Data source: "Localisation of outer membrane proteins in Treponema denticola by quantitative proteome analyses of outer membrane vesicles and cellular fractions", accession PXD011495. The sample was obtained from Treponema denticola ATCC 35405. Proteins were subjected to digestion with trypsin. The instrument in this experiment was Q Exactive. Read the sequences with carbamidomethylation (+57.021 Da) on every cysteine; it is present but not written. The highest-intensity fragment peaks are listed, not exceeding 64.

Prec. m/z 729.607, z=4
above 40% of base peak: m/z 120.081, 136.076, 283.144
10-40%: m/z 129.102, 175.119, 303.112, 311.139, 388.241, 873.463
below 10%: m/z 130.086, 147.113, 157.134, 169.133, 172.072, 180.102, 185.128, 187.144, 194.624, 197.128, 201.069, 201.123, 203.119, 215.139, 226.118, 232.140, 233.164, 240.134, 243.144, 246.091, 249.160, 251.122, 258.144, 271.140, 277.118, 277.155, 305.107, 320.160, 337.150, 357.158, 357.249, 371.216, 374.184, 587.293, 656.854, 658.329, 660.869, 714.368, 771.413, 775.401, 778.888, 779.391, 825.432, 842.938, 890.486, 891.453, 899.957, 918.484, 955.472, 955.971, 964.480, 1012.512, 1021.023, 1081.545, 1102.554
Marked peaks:
* 175.119 = y1 +R
* 388.241 = y3 +GR
* 194.624 = y3++
* 130.086 = y3+++
* 656.854 = y11++
* 714.368 = y12++ +D
* 778.888 = y13++ +E
* 842.938 = y14++ +K
* 899.957 = y15++ +N
* 964.480 = y16++ +E
* 1021.023 = y17++ +I
* 1102.554 = y18++ +Y
* 311.139 = b2 +YF
* 371.216 = y3-NH3
* 587.293 = y5-NH3
* 658.329 = y6-NH3
* 771.413 = y7-NH3
* 918.484 = y8-NH3
* 1081.545 = y9-NH3
* 891.453 = y15-NH3++
* 955.472 = y16-H2O++
* 955.971 = y16-NH3++
* 1012.512 = y17-NH3++
* 283.144 = a2
* 157.134 = int. IA-CO
* 172.072 = int. NG
* 185.128 = int. IA
* 187.144 = int. TL-CO
* 197.128 = int. TL-H2O
* 215.139 = int. TL
* 240.134 = int. KE-H2O
* 243.144 = int. NK
* 246.091 = int. MN
* 249.160 = int. YI-CO
* 258.144 = int. KE
* 271.140 = int. NGV
* 277.155 = int. YI
* 303.112 = int. MNG
* 320.160 = int. GVY
* 120.081 = imm(F)
* 136.076 = imm(Y)
* 779.391 = y13++ isotope
Top hit: YFMNGVYIENKEDTLYFIATDGRR
How sure: 90%
Modifications: none | Elemental formula: C132H195N33O40S | Backbone bonds with an ion: 11 of 23 | Protein: Beta sliding clamp (dnaN, Q73R60) | Residues: 153-176 | Species: Treponema denticola